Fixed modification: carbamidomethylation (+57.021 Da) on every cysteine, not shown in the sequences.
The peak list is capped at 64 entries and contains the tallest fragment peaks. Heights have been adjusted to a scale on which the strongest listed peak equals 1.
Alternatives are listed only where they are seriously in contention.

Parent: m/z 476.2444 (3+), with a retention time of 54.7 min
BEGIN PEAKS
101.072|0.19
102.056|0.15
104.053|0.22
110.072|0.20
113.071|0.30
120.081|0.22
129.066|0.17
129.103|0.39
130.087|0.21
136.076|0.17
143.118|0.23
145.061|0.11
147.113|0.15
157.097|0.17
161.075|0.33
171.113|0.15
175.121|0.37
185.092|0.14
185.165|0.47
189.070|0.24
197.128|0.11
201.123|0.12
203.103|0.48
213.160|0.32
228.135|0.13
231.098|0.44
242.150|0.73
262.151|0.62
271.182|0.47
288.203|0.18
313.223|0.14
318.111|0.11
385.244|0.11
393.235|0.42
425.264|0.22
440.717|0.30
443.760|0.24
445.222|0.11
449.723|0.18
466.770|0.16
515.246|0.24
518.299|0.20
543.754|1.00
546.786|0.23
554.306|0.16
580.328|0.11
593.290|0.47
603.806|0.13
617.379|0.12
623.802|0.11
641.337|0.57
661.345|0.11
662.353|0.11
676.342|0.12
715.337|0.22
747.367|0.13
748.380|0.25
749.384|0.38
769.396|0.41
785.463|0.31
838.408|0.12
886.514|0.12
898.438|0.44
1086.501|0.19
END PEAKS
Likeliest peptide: AGLVGMEQSEHLR
Certainty: very high, 99%
PTMs: none
Calculated monoisotopic mass: 1425.7034 Da
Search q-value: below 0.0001
Protein's organism: Mus musculus
Stretches of unproven order: A1-G2
Marked peaks: [(101.072, "a2"), (102.056, "immonium E"), (104.053, "immonium M"), (110.072, "immonium H"), (129.066, "b2"), (175.121, "y1"), (242.150, "b3"), (288.203, "y2"), (318.111, "int. GME"), (425.264, "y3"), (440.717, "y7-H2O++"), (449.723, "y7++"), (515.246, "y8++"), (543.754, "y9++"), (554.306, "y4"), (593.290, "y10++"), (641.337, "y5"), (769.396, "y6"), (898.438, "y7"), (1086.501, "y9")]

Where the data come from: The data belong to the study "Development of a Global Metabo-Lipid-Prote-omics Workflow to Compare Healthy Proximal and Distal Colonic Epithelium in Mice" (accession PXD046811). Sample species: Mus musculus. Sample conditions: genotype: wild type; health: healthy. Digestion protease: trypsin. Fragmentation: HCD; instrument: Q Exactive HF-X.